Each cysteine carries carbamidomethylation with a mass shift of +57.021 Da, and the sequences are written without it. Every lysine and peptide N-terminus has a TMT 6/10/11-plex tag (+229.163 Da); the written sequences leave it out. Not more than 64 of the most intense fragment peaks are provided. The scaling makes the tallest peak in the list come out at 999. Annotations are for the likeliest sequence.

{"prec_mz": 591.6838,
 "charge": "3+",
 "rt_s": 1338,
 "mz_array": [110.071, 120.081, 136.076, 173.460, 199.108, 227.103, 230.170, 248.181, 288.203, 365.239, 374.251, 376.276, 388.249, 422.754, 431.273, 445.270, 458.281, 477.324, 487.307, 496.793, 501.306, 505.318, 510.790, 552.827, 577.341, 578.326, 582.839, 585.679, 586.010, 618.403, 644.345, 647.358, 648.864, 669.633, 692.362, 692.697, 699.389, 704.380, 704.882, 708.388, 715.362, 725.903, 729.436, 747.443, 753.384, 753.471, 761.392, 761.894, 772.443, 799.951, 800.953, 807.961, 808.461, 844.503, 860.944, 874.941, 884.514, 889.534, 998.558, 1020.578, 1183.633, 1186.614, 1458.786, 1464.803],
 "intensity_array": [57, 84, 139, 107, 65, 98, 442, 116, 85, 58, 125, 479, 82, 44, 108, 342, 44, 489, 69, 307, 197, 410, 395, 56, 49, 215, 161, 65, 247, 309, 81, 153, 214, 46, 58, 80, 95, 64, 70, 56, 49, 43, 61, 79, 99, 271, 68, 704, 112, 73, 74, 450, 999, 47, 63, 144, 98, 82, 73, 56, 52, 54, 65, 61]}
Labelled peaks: {"376.28": "y1 +K", "477.32": "y2 +T", "753.47": "y4 +YL", "884.51": "y5 +M", "998.56": "y6 +N", "1186.61": "y8 +GM", "388.25": "b3(2+) +KGM", "889.53": "b4 +N", "445.27": "b4(2+)", "1020.58": "b5 +M", "510.79": "b5(2+)", "1183.63": "b6 +Y", "648.86": "b7(2+) +L", "699.39": "b8(2+) +T", "585.68": "parent-H2O(3+)", "586.01": "parent-NH3(3+)", "136.08": "Imm-Y", "230.17": "cleaved tag"}
Proposed sequence: KGMNMYLTK
ID confidence: 0.99
Molecular formula: C71[13C]12H140N15[15N]3O19S2
Theoretical neutral mass: 1772.0297 Da
Mass error: -0.1 ppm
Intensity explained: 36%
Cleavages seen: 7 of 8
Observed mass: 1772.030 Da
Order taken from the database: G2-M3

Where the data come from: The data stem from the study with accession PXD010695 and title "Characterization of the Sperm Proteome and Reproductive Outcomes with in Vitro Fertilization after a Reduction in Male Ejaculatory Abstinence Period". Derived from Homo sapiens. Experimental condition: material: sperm from semen; clinical group: normal. Enzyme used for proteolysis: trypsin. The fragmentation method was HCD, and the measurements were made on Orbitrap Fusion.